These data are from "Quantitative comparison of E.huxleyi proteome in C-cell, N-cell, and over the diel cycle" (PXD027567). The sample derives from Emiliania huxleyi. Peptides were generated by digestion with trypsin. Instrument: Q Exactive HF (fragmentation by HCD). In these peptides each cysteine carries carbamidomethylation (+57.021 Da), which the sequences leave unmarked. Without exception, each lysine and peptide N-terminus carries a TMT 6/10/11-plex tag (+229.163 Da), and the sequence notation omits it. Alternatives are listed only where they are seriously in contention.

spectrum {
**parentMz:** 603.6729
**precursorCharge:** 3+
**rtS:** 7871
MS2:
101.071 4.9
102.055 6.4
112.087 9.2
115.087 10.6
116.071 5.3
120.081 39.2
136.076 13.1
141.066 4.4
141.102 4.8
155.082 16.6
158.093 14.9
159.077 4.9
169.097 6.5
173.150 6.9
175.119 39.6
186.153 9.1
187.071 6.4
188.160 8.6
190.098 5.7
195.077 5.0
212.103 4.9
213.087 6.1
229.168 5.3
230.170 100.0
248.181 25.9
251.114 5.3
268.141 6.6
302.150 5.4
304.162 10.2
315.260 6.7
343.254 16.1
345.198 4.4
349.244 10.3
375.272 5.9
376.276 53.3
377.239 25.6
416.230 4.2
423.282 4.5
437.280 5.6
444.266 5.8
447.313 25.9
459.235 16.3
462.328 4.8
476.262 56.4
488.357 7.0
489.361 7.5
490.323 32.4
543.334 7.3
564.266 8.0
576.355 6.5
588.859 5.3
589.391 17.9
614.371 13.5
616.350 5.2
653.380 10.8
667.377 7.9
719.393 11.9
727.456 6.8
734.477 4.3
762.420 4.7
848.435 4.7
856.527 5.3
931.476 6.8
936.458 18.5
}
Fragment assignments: 175.119 -> y1 +R, 476.262 -> y4 +PGF, 936.458 -> y8, 377.239 -> b1 +F, 490.323 -> b2 +I, 589.391 -> b3 +V, 437.280 -> b5++ +QR, 667.377 -> b9++, 158.093 -> y1-NH3, 459.235 -> y4-NH3, 856.527 -> b5-NH3, 349.244 -> a1, 462.328 -> a2, 302.150 -> internal PGF, 101.071 -> immonium Q, 102.055 -> immonium E, 112.087 -> immonium R-NH3, 120.081 -> immonium F, 136.076 -> immonium Y, 230.170 -> whole tag
Assignment: FIVQRPAYEPGFR (near certain)
Formula: C83[13C]4H130N21[15N]O20
Backbone bonds with an ion: 6 of 12
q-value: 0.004
Source protein: Multifunctional fusion protein (rbcS, Q4G3F3)
Location: 98-110
Precursor neutral mass: 1807.997 Da
Specificity: one end was not made by the enzyme